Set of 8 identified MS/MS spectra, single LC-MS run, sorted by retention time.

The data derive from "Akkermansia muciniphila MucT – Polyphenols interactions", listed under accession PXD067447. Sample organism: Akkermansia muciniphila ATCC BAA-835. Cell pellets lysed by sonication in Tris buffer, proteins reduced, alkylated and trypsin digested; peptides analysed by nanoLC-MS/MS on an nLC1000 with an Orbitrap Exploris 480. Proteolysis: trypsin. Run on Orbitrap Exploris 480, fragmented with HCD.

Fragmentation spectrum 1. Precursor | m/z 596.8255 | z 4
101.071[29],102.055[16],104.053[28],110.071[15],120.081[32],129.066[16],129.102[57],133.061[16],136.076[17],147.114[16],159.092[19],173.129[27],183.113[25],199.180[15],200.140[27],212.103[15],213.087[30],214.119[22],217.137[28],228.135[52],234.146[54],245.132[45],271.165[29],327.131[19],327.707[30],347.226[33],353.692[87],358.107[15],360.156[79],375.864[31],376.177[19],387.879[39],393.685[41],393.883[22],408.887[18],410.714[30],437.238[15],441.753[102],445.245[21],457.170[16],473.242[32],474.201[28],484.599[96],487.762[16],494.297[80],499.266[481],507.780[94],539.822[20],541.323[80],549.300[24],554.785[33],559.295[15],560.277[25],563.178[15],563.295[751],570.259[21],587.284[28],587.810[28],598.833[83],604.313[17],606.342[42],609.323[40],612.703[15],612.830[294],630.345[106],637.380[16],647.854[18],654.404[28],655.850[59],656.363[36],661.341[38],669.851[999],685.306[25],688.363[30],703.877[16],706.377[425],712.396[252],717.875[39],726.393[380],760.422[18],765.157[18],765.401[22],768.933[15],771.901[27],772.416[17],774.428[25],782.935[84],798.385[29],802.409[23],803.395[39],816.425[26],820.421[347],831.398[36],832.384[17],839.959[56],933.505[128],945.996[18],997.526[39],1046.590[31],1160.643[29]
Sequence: RRLDIPMDQVNLLNPDFLSK (prob. 99%)
Mods: none
Molecular formula: C105H174N30O31S
Precursor mass error: +2.0 ppm
Protein match: Small ribosomal subunit protein bS18 (Amuc_0094, B2ULP5)
Residues the ladder does not order: R1-D4, P6-M7
Annotated peaks: 101.071 Imm-Q | 104.053 Imm-M | 120.081 Imm-F | 129.102 y1-H2O | 147.114 y1 | 200.140 internal QV-CO | 212.103 internal NP | 213.087 internal PD | 214.119 internal VN | 228.135 internal QV | 234.146 y2 | 271.165 b4++ | 327.131 internal NPD | 327.707 b5++ | 347.226 y3 | 353.692 y6++ | 360.156 internal PDF | 375.864 b9+++ | 408.887 b10+++ | 410.714 y7++ | 441.753 b7++ | 473.242 internal PDFL | 474.201 internal MDQV | 484.599 b12+++ | 494.297 y4 | 499.266 b8++ | 541.323 b4 | 554.785 b9-NH3++ | 563.295 b9++ | 604.313 b10-NH3++ | 609.323 y5 | 612.830 b10++ | 637.380 b5-NH3 | 654.404 b5 | 661.341 b11-NH3++ | 669.851 b11++ | 688.363 y6-H2O | 706.377 y6 | 717.875 b12-NH3++ | 726.393 b12++ | 774.428 b13-NH3++ | 782.935 b13++ | 802.409 y7-H2O | 803.395 y7-NH3 | 820.421 y7 | 839.959 b14++ | 933.505 y8 | 945.996 b16++ | 997.526 b8 | 1046.590 y9

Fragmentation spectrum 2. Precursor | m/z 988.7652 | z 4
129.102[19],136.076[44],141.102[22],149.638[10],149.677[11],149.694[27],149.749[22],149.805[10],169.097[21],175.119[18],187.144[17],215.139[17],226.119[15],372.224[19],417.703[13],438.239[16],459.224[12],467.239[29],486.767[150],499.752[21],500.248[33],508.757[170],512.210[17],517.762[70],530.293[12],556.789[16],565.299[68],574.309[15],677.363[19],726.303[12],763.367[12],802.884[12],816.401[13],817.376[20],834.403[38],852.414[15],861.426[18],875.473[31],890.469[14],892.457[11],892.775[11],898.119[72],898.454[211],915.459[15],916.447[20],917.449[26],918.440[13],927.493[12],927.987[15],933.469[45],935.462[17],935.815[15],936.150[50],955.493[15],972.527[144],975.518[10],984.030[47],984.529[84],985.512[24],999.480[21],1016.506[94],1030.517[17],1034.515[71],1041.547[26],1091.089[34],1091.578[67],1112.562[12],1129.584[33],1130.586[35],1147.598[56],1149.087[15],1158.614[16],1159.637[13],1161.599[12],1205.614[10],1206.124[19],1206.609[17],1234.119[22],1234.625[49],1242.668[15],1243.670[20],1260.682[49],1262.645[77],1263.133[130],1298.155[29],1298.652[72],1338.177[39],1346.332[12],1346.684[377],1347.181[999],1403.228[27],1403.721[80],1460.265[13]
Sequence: QKVEDYAVTILPAGGNDVDLYQRTFSVPPGFQSALR (prob. 99%)
Mods: none
Molecular formula: C178H275N47O55
Precursor mass error: +3.8 ppm
Protein match: Type II and III secretion system protein (Amuc_1098, B2UR39)
Residues the ladder does not order: Q1-Y6, N16-D17, Y21-F25, S26-V27, P29-L35
Annotated peaks: 136.076 Imm-Y | 141.102 internal PA-CO | 169.097 internal PA | 175.119 y1 | 187.144 internal TI-CO | 215.139 internal TI | 226.119 internal PAG | 417.703 b7++ | 438.239 y8++ | 467.239 b8++ | 486.767 y9++ | 508.757 b9-H2O++ | 512.210 internal PAGGND | 517.762 b9++ | 565.299 b10-H2O++ | 574.309 b10++ | 763.367 b6 | 816.401 b7-H2O | 817.376 b7-NH3 | 834.403 b7 | 875.473 y8 | 898.119 y25+++ | 898.454 y25+++ isotope | 915.459 b8-H2O | 916.447 b8-NH3 | 927.493 y16++ | 927.987 y16++ isotope | 933.469 b8 | 935.815 y26+++ | 955.493 y9-NH3 | 972.527 y9 | 975.518 y17-NH3++ | 984.030 y17++ | 984.529 y17++ isotope | 1016.506 b9-H2O | 1034.515 b9 | 1041.547 y18++ | 1091.089 y19++ | 1129.584 b10-H2O | 1130.586 b10-NH3 | 1147.598 b10 | 1158.614 y11 | 1205.614 y21++ | 1206.124 y21++ isotope | 1234.119 y22++ | 1234.625 y22++ isotope | 1242.668 b11-H2O | 1243.670 b11-NH3 | 1260.682 b11 | 1262.645 y23++ | 1298.155 y24++ | 1298.652 y24++ isotope | 1338.177 y25-NH3++ | 1346.684 y25++ | 1347.181 y25++ isotope | 1403.228 y26++ | 1403.721 y26++ isotope

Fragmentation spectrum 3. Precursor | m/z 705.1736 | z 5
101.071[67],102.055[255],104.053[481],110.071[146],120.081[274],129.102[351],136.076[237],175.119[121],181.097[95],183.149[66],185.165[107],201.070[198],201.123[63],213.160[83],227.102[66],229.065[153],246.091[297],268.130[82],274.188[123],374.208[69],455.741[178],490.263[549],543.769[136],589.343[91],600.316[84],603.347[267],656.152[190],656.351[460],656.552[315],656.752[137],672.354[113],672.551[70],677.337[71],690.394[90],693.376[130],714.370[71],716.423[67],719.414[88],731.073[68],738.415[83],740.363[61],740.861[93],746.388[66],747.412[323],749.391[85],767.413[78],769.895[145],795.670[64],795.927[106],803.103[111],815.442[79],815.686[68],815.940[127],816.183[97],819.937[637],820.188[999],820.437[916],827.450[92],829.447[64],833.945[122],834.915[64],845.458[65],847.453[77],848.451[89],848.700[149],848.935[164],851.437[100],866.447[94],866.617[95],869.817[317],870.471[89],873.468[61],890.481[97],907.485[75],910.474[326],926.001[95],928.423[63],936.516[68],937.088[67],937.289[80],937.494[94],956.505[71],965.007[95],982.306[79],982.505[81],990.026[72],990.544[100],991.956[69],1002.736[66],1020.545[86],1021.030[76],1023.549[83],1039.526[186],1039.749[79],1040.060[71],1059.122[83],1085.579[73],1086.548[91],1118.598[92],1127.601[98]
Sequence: MNPNDGRVVSNFIVQALKGEDITIYGTGKQTR (prob. 90%)
Mods: none
Molecular formula: C152H249N45O49S
Precursor mass error: +6.2 ppm
Protein match: UDP-glucuronate decarboxylase (Amuc_1726, B2UMI8)
Residues the ladder does not order: M1-N2, P3-F12, E20-T23, G28-T31
Annotated peaks: 101.071 Imm-Q | 102.055 Imm-E | 104.053 Imm-M | 120.081 Imm-F | 136.076 Imm-Y | 175.119 y1 | 229.065 b2-NH3 | 246.091 b2 | 374.208 y7++ | 455.741 y8++ | 589.343 y5 | 656.152 y30^5 | 656.351 y30^5 isotope | 656.552 y30^5 2nd isotope | 656.752 y30^5 3rd isotope | 690.394 y6 | 693.376 y19+++ | 731.073 y20+++ | 747.412 y7 | 769.895 y14++ | 833.945 y15++ | 890.481 y16++ | 910.474 y8 | 926.001 y17++ | 990.026 y18++ | 1021.030 b19++ | 1023.549 y9

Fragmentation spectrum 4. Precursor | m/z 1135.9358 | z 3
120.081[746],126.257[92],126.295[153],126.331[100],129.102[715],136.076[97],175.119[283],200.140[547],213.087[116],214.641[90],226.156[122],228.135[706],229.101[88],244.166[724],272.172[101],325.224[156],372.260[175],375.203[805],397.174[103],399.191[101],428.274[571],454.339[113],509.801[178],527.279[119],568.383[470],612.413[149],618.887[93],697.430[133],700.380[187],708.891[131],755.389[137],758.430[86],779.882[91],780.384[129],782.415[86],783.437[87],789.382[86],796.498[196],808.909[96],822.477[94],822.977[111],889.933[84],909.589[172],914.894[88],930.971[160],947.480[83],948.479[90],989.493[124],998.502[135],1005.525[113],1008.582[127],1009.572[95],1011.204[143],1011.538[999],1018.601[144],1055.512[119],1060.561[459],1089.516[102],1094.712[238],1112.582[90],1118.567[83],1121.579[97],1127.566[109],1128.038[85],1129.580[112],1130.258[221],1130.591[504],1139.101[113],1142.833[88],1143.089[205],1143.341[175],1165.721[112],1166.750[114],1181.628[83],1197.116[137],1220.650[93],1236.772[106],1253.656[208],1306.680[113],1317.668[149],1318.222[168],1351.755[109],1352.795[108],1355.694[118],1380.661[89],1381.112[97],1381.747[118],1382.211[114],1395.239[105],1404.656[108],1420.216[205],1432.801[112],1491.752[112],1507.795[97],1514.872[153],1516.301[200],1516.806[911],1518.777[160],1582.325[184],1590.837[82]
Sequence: NLFPATEKLDGCTVSMALYDAAGKLVEPVKPK (prob. 99%)
Mods: none
Molecular formula: C153H249N37O46S2
Precursor mass error: +3.9 ppm
Protein match: beta-galactosidase (Amuc_0824, B2UQC2)
Residues the ladder does not order: N1-L2, P4-T6, E7-D10, G11-T13, V14-A17, Y19-D20, G23-K24, P28-V29, P31-K32
Annotated peaks: 120.081 Imm-F | 129.102 y1-H2O | 136.076 Imm-Y | 200.140 a2 | 226.156 y2-H2O | 228.135 b2 | 244.166 y2 | 325.224 internal PVK | 372.260 y3 | 375.203 b3 | 399.191 internal PATE | 568.383 y5 | 618.887 y12++ | 697.430 y6 | 779.882 b15-H2O++ | 780.384 b15-NH3++ | 796.498 y7 | 889.933 b17++ | 909.589 y8 | 1008.582 y19++ | 1011.204 y29+++ | 1094.712 y10 | 1112.582 b10-NH3 | 1129.580 b10 | 1130.258 prec-NH3+++ | 1130.591 y22-NH3++ | 1139.101 y22++ | 1165.721 y11 | 1236.772 y12 | 1381.747 y26++ | 1507.795 y29-NH3++ | 1514.872 y14 | 1516.301 y29++

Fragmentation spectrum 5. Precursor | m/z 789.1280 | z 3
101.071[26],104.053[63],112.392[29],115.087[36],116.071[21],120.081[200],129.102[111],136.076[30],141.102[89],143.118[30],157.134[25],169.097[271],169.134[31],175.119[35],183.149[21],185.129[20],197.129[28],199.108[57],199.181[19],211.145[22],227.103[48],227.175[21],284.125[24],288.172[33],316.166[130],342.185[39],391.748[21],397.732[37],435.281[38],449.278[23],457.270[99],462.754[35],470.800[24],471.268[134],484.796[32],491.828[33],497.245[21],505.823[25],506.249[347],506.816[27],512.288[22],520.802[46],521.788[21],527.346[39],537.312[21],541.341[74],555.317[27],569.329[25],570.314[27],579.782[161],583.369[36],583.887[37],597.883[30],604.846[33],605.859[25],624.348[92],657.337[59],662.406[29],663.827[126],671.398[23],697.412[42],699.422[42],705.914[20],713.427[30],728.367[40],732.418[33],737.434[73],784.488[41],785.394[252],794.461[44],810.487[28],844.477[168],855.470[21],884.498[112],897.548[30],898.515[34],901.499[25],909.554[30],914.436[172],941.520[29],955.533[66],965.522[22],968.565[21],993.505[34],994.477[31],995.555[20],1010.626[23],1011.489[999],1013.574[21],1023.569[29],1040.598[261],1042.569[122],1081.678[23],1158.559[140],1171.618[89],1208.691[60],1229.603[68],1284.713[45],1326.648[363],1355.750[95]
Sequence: GLSREKILLALESAFLSAYRK (prob. 99%)
Mods: none
Molecular formula: C108H181N29O30
Precursor mass error: +3.9 ppm
Protein match: Transcription termination/antitermination protein NusA (nusA, B2UQQ4)
Residues the ladder does not order: G1-L8, A18-K21
Annotated peaks: 120.081 Imm-F | 129.102 y1-H2O | 136.076 Imm-Y | 143.118 a2 | 449.278 b8++ | 505.823 b9++ | 521.788 y9++ | 537.312 y4 | 541.341 b10++ | 597.883 b11++ | 624.348 y5 | 662.406 b12++ | 697.412 b13-NH3++ | 705.914 b13++ | 737.434 y6 | 884.498 y7 | 897.548 b8 | 955.533 y8 | 1010.626 b9 | 1023.569 b19-NH3++ | 1042.569 y9 | 1081.678 b10 | 1171.618 y10 | 1284.713 y11 | 1355.750 y12
Likely also present: MPIKINFPVPAFPEGASFFTR, 3+, precursor 789.42. Ions: 175.119 y1 | 342.185 b3 | 657.337 y5 | 785.394 y7 | 844.477 b7 | 914.436 y8 | 1011.489 y9 | 1040.598 b9 | 1158.559 y10 | 1208.691 b11 | 1229.603 y11 | 1326.648 y12

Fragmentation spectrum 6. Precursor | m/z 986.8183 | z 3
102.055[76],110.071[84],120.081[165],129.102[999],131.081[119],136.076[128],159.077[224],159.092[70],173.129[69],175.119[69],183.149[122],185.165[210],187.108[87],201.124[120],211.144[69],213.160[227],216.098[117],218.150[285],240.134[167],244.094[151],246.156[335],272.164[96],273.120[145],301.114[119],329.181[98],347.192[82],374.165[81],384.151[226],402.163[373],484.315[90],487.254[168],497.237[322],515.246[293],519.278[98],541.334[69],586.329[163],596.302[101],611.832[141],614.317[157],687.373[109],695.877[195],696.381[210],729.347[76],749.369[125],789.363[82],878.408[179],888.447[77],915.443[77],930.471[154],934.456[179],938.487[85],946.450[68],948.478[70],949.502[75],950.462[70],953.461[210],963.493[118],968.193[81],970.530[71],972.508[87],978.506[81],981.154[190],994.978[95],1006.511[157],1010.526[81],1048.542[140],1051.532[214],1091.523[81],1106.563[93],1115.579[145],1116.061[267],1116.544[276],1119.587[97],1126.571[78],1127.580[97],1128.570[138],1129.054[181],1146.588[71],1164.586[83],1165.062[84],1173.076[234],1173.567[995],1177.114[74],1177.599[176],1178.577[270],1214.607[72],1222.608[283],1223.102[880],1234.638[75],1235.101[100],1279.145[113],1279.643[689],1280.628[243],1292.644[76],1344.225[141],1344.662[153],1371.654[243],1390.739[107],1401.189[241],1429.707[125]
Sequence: TGGGELVDELESRGYEFLKETETAEKA (prob. 99%)
Mods: none
Molecular formula: C127H200N32O49
Precursor mass error: +6.4 ppm
Protein match: FeS assembly ATPase SufC (Amuc_0487, B2UNV5)
Residues the ladder does not order: T1-G2, E9-F17, T21-E22, T23-A24, K26-A27
Annotated peaks: 102.055 Imm-E | 120.081 Imm-F | 131.081 a2 | 136.076 Imm-Y | 159.077 b2 | 201.124 y2-NH3 | 216.098 b3 | 218.150 y2 | 244.094 internal GGE | 273.120 b4 | 301.114 internal GGGE | 329.181 y3-H2O | 347.192 y3 | 374.165 a5 | 384.151 b5-H2O | 402.163 b5 | 487.254 a6 | 497.237 b6-H2O | 515.246 b6 | 519.278 y5 | 596.302 b7-H2O | 614.317 b7 | 729.347 b8 | 749.369 y7 | 878.408 y8 | 953.461 b10-H2O | 1006.511 y9 | 1119.587 y10 | 1173.076 y20++ | 1222.608 y21++ | 1279.145 y22++

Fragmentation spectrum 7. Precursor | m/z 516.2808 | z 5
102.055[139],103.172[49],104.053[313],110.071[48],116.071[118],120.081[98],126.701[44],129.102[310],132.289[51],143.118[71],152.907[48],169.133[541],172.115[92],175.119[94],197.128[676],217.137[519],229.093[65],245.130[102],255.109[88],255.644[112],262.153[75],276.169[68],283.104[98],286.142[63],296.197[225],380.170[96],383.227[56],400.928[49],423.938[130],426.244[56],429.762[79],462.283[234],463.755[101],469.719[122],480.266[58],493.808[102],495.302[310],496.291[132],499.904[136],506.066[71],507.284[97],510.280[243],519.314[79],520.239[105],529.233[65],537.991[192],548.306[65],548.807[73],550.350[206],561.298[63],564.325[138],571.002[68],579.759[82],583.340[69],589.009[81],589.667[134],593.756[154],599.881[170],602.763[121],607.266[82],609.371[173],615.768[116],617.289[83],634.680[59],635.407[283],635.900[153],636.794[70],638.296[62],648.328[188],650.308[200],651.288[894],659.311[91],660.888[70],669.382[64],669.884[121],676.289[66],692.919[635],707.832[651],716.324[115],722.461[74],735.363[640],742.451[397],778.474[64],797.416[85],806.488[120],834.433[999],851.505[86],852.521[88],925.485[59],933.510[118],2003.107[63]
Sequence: KFEDSSTGNGAVDAVIKAIERITR (prob. 99%)
Mods: none
Molecular formula: C110H185N33O38
Precursor mass error: +4.6 ppm
Protein match: 2-isopropylmalate synthase (leuA, B2ULC1)
Residues the ladder does not order: K1-F2, E3-D4, S6-N9, G10-A11, A18-T23
Annotated peaks: 102.055 Imm-E | 120.081 Imm-F | 175.119 y1 | 229.093 internal GNG | 276.169 b2 | 286.142 internal AVD | 423.938 y11+++ | 429.762 y7++ | 462.283 y12+++ | 493.808 y8++ | 495.302 y13+++ | 520.239 b4 | 537.991 y15+++ | 550.350 y9++ | 599.881 y10++ | 607.266 b5 | 635.407 y11++ | 676.289 b6-H2O | 692.919 y12++ | 742.451 y13++ | 806.488 y15++

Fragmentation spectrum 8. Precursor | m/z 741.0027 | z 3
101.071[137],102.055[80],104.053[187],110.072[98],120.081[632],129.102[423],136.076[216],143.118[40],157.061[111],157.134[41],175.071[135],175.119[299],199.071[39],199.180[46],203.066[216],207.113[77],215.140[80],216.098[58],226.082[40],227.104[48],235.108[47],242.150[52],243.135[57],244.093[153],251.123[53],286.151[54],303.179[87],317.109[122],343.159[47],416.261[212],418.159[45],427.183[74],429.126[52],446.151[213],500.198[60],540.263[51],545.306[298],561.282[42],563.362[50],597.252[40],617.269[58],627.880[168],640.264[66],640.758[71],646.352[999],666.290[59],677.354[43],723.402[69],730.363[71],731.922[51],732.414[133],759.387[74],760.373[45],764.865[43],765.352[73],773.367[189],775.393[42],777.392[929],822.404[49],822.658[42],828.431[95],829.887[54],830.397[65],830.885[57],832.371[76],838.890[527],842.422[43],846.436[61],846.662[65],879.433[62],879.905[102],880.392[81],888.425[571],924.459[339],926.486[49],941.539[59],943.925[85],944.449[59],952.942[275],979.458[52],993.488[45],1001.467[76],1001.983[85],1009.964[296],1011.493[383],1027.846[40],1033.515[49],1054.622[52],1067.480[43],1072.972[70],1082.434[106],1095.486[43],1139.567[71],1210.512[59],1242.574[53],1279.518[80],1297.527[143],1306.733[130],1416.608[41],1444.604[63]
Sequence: SDNEVMRFCQSFMTELQR (prob. 99%)
Mods: none
Molecular formula: C92H145N27O31S3
Precursor mass error: +4.5 ppm
Protein match: Glutamate dehydrogenase (Amuc_2051, B2UP90)
Residues the ladder does not order: none
Annotated peaks: 101.071 Imm-Q | 102.055 Imm-E | 104.053 Imm-M | 120.081 Imm-F | 175.071 a2 | 175.119 y1 | 203.066 b2 | 207.113 internal SF-CO | 215.140 internal EL-CO | 216.098 internal QS | 226.082 internal NE-H2O | 235.108 internal SF | 242.150 internal LQ | 243.135 internal EL | 244.093 internal NE | 286.151 y2-NH3 | 303.179 y2 | 317.109 b3 | 343.159 internal NEV | 416.261 y3 | 418.159 a4 | 429.126 b4-NH3 | 446.151 b4 | 545.306 y4 | 561.282 y9-H2O++ | 640.264 b11-H2O++ | 640.758 b11-NH3++ | 646.352 y5 | 759.387 y6-H2O | 760.373 y6-NH3 | 764.865 y12-NH3++ | 773.367 y12++ | 777.392 y6 | 829.887 y13-H2O++ | 832.371 b7 | 838.890 y13++ | 879.905 y14-NH3++ | 888.425 y14++ | 924.459 y7 | 952.942 y15++ | 993.488 y8-H2O | 1009.964 y16++ | 1011.493 y8 | 1067.480 y17++ | 1082.434 b9 | 1139.567 y9 | 1210.512 b10 | 1242.574 y10 | 1279.518 b11-H2O | 1297.527 b11 | 1416.608 a12 | 1444.604 b12